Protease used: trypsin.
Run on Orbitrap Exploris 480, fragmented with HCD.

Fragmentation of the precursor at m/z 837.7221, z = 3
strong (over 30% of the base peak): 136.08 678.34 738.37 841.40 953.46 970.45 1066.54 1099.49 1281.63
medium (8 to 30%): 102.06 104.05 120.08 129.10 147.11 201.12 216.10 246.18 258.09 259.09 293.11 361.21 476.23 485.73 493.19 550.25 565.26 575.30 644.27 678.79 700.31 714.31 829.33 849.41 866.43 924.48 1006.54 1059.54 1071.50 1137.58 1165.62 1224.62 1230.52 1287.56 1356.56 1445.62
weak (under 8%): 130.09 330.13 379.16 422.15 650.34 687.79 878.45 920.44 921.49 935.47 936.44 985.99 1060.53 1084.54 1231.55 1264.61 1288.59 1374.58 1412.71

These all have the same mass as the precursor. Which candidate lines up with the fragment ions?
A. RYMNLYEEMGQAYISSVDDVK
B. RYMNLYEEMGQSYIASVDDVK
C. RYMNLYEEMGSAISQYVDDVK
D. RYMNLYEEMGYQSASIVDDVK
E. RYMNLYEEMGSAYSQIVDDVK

Final answer: C, RYMNLYEEMGSAISQYVDDVK.

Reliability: 99%
Peak assignments: 102.06 E immonium; 104.05 M immonium; 129.10 y1-H2O; 130.09 y1-NH3; 136.08 Y immonium; 147.11 y1; 201.12 internal IS; 216.10 internal SQ; 246.18 y2; 259.09 internal EE; 293.11 internal YE; 330.13 internal VDD; 361.21 y3; 379.16 internal SQY; 422.15 internal YEE; 476.23 y4; 485.73 b7(2+); 493.19 internal YVDD; 550.25 b8(2+); 565.26 b4; 575.30 y5; 644.27 b10(2+); 650.34 a5; 678.34 b5; 678.79 b11-H2O(2+); 687.79 b11(2+); 714.31 b12-H2O(2+); 738.37 y6; 841.40 b6; 866.43 y7; 936.44 y8-NH3; 953.46 y8; 970.45 b7; 1066.54 y9; 1071.50 a8; 1099.49 b8; 1137.58 y10; 1224.62 y11; 1230.52 b9; 1264.61 y12-NH3; 1281.63 y12; 1287.56 b10; 1356.56 b11-H2O; 1374.58 b11; 1445.62 b12